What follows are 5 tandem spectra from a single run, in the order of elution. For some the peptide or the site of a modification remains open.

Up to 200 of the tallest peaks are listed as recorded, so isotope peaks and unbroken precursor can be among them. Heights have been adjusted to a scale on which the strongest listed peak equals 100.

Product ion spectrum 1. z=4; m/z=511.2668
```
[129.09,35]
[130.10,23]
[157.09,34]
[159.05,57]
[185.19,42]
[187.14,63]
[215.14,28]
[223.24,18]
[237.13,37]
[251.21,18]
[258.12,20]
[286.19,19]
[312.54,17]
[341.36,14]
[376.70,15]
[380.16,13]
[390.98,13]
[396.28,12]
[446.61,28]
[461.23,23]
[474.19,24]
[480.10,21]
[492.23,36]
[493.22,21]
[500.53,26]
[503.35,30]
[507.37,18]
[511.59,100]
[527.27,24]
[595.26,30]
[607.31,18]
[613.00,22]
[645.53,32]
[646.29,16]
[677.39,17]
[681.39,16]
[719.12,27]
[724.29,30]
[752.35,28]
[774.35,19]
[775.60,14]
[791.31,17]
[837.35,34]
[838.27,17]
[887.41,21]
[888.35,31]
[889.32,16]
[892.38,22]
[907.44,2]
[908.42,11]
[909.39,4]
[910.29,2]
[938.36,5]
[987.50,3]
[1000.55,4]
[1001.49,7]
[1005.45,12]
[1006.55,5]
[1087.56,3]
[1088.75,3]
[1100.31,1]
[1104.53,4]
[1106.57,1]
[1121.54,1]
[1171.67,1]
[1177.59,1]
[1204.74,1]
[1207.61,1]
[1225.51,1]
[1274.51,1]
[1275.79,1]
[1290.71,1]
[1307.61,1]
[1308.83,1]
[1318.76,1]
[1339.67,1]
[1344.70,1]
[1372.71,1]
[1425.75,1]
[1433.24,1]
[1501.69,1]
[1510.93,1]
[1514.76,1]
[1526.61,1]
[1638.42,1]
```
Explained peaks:
- y4, 461.23
- y6 +TN(+0.98), 677.39
- y7^2 +N, 396.28
- y8 +T, 892.38
- y9 +I, 1005.45
- y9^2, 503.35
- y10 +V, 1104.53
- y11 +W, 1290.71
- y11^2, 645.53
- b2 +HV, 237.13
- b5 +PGT, 492.23
- b7 +PY, 752.35
- b7^2, 376.70
- b8 +W, 938.36
- y1-H2O, 129.09
- y2-NH3, 286.19
- y7-NH3, 774.35
- y9-H2O, 987.50
- y10-NH3, 1087.56
- b5-H2O, 474.19
- y7 or b14^2, 791.31
- imm W, 159.05
- y9 isotope, 1006.55
Likeliest peptide: HVPGTPYWVITNTN(+0.98)TGRK
Probability: 0.95
Could also be: n/a
Elemental formula: C92H140N26O27
Theoretical neutral mass: 2041.0381 Da
Precursor error: -0.0 ppm
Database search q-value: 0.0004

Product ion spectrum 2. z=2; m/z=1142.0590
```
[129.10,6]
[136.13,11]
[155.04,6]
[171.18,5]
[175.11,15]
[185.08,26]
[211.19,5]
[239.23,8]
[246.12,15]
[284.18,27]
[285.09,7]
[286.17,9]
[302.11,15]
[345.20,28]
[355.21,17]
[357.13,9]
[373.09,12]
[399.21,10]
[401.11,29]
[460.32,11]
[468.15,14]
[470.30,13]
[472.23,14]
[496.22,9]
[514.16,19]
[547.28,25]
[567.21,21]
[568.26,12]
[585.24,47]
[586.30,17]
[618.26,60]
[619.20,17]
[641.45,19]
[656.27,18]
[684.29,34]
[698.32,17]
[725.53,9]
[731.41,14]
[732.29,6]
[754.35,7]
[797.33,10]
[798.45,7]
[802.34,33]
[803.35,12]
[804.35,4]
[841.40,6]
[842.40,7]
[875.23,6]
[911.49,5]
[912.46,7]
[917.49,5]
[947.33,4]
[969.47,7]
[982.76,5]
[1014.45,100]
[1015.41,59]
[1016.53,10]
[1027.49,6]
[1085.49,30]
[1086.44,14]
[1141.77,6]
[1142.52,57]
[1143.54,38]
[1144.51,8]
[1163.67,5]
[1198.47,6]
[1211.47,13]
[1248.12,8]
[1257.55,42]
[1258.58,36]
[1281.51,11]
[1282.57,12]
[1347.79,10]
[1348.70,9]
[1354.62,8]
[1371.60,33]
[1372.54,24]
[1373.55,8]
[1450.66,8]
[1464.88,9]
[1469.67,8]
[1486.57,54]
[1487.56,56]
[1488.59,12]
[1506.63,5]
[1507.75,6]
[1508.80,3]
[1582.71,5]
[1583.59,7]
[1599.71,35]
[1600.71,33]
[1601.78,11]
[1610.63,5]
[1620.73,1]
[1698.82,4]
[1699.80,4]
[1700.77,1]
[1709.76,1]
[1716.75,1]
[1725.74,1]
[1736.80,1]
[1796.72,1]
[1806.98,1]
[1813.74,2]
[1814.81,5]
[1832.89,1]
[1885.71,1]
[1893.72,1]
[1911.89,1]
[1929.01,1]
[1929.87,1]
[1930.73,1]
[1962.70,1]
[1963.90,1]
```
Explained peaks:
- y1 +R, 175.11
- y2 +A, 246.12
- y3 +V, 345.20
- y4 +D, 460.32
- y5 +S, 547.28
- y6 +A, 618.26
- y7 +I, 731.41
- y8 +A, 802.34
- y9 +D, 917.49
- y10 +P, 1014.45
- y11 +A, 1085.49
- y13 +N(+0.98)G, 1257.55
- y14 +N, 1371.60
- y15 +D, 1486.57
- y16 +I, 1599.71
- y17 +V, 1698.82
- b2 +LA, 185.08
- b3 +V, 284.18
- b4 +A, 355.21
- b5 +D, 470.30
- b6 +D, 585.24
- b7 +V, 684.29
- b8 +I, 797.33
- b9 +D, 912.46
- b12 +NN(+0.98)G, 1198.47
- b18, 1736.80
- y14-NH3, 1354.62
- y15-NH3, 1469.67
- y16-NH3, 1582.71
- b6-H2O, 567.21
- a7, 656.27
- b6 isotope, 586.30
- y6 isotope, 619.20
- y7 isotope, 732.29
- b8 isotope, 798.45
- y8 isotope, 803.35
- y10 isotope, 1015.41
- y11 isotope, 1086.44
- y13 isotope, 1258.58
- y14 isotope, 1372.54
- y15 isotope, 1487.56
- y16 isotope, 1600.71
- y17 isotope, 1699.80
Likeliest peptide: LAVADDVIDNN(+0.98)GAPDAIASDVAR
Probability: 0.75
Could also be: LAVADDVIDN(+0.98)NGAPDAIASDVAR (confidence 0.15)
The fragments leave the site open.

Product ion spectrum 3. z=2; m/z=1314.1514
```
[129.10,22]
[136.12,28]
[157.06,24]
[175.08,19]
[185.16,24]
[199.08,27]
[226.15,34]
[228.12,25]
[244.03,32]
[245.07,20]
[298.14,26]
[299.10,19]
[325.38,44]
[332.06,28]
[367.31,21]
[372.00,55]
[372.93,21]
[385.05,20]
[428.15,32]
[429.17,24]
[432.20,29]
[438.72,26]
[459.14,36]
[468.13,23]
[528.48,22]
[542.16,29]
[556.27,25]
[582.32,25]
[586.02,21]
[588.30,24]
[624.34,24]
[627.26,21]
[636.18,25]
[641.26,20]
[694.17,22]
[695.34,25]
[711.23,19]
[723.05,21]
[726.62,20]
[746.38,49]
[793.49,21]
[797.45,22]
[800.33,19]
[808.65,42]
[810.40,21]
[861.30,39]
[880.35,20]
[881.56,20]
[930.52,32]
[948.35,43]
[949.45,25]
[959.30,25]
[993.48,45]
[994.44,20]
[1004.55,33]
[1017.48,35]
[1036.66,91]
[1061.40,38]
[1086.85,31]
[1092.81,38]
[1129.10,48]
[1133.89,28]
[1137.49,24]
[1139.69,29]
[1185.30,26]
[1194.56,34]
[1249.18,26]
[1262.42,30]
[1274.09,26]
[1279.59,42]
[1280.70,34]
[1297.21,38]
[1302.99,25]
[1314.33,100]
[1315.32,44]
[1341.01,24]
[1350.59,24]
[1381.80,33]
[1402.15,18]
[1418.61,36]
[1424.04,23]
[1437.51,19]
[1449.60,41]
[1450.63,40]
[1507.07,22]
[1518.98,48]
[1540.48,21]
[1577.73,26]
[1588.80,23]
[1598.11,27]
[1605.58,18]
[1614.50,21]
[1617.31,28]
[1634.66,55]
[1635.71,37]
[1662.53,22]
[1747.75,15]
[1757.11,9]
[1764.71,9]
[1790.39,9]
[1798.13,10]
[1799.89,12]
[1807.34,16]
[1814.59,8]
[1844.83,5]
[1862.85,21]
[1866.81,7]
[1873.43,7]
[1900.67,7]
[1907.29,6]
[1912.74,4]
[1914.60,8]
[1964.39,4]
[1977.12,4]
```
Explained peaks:
- y1 +R, 175.08
- y4 +GNL, 459.14
- y5 +E, 588.30
- y7 +SA, 746.38
- y8 +D, 861.30
- y9 +S, 948.35
- y10 +L, 1061.40
- y11 +W(+31.99), 1279.59
- y13 +GI, 1449.60
- y14 +Q, 1577.73
- y15 +G, 1634.66
- y16 +L, 1747.75
- y19^2 +PLN, 1036.66
- b2 +AI, 185.16
- b3 +N, 299.10
- b4 +E, 428.15
- b5 +Q, 556.27
- b8 +PLN, 880.35
- b9 +L, 993.48
- y3-NH3, 385.05
- y6-H2O, 641.26
- y17-NH3, 1844.83
- b6-NH3, 636.18
- a2 or y1-H2O, 157.06
- y9 isotope, 949.45
- b9 isotope, 994.44
- y11 isotope, 1280.70
- y13 isotope, 1450.63
- y15 isotope, 1635.71
Likeliest peptide: AINEQPLNLGQGIW(+31.99)LSDSAEGNLR
Probability: 0.90
Could also be: n/a
Elemental formula: C112H179N33O40
Theoretical neutral mass: 2626.2987 Da
Precursor error: -4.0 ppm
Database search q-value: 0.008

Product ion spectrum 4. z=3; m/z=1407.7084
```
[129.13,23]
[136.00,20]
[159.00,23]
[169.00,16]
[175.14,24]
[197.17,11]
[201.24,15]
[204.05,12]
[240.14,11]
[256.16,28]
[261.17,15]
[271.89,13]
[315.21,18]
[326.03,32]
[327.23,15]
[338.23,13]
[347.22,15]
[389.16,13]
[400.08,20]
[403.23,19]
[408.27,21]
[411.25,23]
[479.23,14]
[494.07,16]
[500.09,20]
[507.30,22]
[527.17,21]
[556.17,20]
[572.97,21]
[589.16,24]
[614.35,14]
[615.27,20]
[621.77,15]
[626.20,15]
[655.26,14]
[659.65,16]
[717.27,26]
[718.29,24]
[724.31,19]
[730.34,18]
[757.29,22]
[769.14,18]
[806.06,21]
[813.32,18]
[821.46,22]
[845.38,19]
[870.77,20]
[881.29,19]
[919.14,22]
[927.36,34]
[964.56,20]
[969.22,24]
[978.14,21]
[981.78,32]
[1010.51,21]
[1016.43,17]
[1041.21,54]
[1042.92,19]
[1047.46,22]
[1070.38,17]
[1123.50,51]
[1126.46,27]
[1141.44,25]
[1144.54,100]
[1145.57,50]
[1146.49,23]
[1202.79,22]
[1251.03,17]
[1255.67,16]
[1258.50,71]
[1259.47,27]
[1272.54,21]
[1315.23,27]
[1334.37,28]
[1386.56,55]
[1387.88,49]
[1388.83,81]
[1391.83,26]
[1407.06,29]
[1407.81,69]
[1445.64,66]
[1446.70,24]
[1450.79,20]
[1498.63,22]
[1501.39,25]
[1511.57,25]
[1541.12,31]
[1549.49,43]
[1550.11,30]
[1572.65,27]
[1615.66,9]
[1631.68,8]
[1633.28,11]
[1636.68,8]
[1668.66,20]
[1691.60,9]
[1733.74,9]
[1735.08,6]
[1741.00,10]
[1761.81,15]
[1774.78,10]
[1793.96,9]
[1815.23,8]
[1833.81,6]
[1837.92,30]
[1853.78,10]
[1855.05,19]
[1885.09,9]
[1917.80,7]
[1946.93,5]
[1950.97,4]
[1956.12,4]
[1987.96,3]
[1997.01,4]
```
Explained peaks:
- y1 +R, 175.14
- y3 +TA, 347.22
- y5 +NQ, 589.16
- y6 +Q, 717.27
- y9 +SGW, 1047.46
- y10 +P, 1144.54
- y11 +N, 1258.50
- y12 +Q, 1386.56
- y13 +W, 1572.65
- y16 +PLA, 1853.78
- y17^2 +T, 978.14
- y24^2, 1387.88
- y28^2, 1549.49
- y34^2, 1885.09
- b3 +SAP, 256.16
- b9, 881.29
- b11 +QN, 1123.50
- b15, 1445.64
- b37^2, 1987.96
- b19^2 or y16^2, 927.36
- y10 isotope, 1145.57
- y11 isotope, 1259.47
- b15 isotope, 1446.70
Likeliest peptide: SAPVPVTTQQNPPGAPPNVVWQTPLAWQNPSGWQNQTAR via the M+1 peak
Probability: 0.80
Could also be: SAPVPVTTQQNPPGAPPN(+0.98)VVWQTPLAWQNPSGWQNQTAR (confidence 0.05)
The extra dalton could be deamidation or an isotope peak.

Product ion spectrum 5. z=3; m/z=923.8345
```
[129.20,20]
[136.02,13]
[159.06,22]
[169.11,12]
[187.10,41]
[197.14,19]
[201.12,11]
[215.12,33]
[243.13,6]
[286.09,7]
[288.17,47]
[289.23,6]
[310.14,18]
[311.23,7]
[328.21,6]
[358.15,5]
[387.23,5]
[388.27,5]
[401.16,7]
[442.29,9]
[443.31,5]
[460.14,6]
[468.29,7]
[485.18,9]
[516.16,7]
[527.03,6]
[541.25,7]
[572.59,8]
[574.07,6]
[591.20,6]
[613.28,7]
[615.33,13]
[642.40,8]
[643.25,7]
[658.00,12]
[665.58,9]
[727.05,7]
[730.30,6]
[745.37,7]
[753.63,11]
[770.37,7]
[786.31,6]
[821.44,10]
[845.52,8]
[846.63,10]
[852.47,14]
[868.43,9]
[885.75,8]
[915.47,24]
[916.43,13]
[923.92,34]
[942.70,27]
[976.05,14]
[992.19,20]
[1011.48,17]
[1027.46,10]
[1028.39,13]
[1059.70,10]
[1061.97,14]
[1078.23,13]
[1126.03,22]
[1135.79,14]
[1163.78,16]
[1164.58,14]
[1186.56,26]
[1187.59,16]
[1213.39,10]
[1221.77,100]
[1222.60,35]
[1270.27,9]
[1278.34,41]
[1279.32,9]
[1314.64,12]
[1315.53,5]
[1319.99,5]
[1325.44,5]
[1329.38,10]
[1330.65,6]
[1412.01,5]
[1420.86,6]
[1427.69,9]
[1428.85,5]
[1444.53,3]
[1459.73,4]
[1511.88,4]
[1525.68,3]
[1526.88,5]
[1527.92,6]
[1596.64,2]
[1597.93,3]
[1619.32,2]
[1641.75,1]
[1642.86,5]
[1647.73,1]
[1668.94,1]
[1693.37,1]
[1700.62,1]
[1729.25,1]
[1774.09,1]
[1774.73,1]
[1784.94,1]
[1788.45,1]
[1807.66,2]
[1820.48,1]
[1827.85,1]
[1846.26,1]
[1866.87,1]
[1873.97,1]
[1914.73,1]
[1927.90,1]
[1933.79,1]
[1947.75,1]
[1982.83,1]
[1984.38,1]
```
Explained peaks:
- y2 +IR, 288.17
- y4 +ID, 516.16
- y6 +DV, 730.30
- y8 +GQ, 915.47
- y9 +L, 1028.39
- y11 +GT, 1186.56
- y12 +K, 1314.64
- y12^2, 658.00
- y13 +L, 1427.69
- y14 +V, 1526.88
- y17^2 +ELD, 942.70
- y18^2 +V, 992.19
- y19^2 +A, 1027.46
- y21^2 +DT, 1135.79
- y23^2 +N(+0.98)G, 1221.77
- y24^2 +L, 1278.34
- y24^3, 852.47
- b2 +LT, 215.12
- b3 +L, 328.21
- b2-H2O, 197.14
- b3-H2O, 310.14
- b8-NH3, 770.37
- b9-H2O, 868.43
- a2, 187.10
- y5 or b6, 615.33
- y9-NH3 or b20-H2O^2, 1011.48
- b21^2 or y20^2, 1078.23
- y8 isotope, 916.43
- y11 isotope, 1187.59
- y12 isotope, 1315.53
- y13 isotope, 1428.85
Likeliest peptide: LTLN(+0.98)GDTAVELDVLKGTLGQDVIDIR
Probability: 0.80
Could also be: n/a

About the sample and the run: Protease for the digest: trypsin. The peptide ions were fragmented by HCD; the mass spectrometer was Orbitrap Fusion. Expect fragment mass errors of up to 0.5 m/z.